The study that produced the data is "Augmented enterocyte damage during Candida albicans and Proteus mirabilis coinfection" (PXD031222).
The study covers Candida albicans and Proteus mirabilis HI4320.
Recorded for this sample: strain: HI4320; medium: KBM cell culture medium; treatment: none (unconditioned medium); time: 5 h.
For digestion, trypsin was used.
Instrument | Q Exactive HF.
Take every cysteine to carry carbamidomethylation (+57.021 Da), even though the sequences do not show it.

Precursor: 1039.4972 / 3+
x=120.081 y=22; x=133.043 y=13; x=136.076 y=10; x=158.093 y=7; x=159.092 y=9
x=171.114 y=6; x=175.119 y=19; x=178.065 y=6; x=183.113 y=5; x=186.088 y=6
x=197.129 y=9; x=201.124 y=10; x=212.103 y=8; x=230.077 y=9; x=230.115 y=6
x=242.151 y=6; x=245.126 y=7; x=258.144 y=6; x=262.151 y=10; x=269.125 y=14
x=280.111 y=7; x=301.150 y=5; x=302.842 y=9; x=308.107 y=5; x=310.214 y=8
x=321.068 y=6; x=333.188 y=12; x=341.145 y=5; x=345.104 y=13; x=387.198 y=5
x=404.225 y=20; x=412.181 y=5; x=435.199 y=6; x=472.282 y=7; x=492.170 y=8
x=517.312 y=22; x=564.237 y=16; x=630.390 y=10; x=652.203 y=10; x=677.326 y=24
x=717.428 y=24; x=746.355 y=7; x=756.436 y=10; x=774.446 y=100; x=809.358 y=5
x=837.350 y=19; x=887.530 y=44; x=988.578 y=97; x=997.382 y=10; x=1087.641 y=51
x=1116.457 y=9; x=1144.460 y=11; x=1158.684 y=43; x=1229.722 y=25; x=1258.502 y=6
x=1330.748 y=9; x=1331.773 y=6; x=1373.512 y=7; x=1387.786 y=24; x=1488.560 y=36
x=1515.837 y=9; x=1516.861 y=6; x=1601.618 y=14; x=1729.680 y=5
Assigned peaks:
175.119 y1+ +R
262.151 y2+ +S
333.188 y3+ +A
404.225 y4+ +A
517.312 y5+ +I
630.390 y6+ +L
717.428 y7+ +S
774.446 y8+ +G
887.530 y9+ +L
988.578 y10+ +T
1087.641 y11+ +V
1158.684 y12+ +A
1229.722 y13+ +A
1330.748 y14+ +T
1387.786 y15+ +G
1515.837 y16+ +Q
435.199 b3+ +YRD
564.237 b4+ +E
677.326 b5+ +L
837.350 b6+ +C
997.382 b7+ +C
1144.460 b8+ +F
1258.502 b9+ +N
1373.512 b10+ +D
1488.560 b11+ +D
1601.618 b12+ +I
1729.680 b13+ +Q
158.093 y1-NH3+
245.126 y2-NH3+
387.198 y4-NH3+
756.436 y8-H2O+
809.358 a6+
1116.457 a8+
171.114 AV internal
183.113 VT-H2O internal
186.088 QG internal
201.124 VT internal
212.103 GTA-H2O internal
230.077 ND internal
230.115 GTA internal
242.151 IQ internal
258.144 LGS internal
280.111 CF-CO internal
301.150 GTAA internal
308.107 CF internal
321.068 CC internal
345.104 NDD internal
492.170 FNDD internal
120.081 immonium F
133.043 immonium C(cam)
136.076 immonium Y
Rank 1: YRDELCCFNDDIQGTAAVTLGSLIAASR
Posterior probability: 99%
Other possibilities: none in contention
Explained intensity: 89%
Bonds covered: 25 of 27
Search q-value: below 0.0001
Protein: NAD-dependent malic enzyme (maeA, B4ESY2)
Residues: 260-287
Protein's organism: Proteus mirabilis
Observed mass: 3115.470 Da
Order not fixed by the main ion series: Y1-D3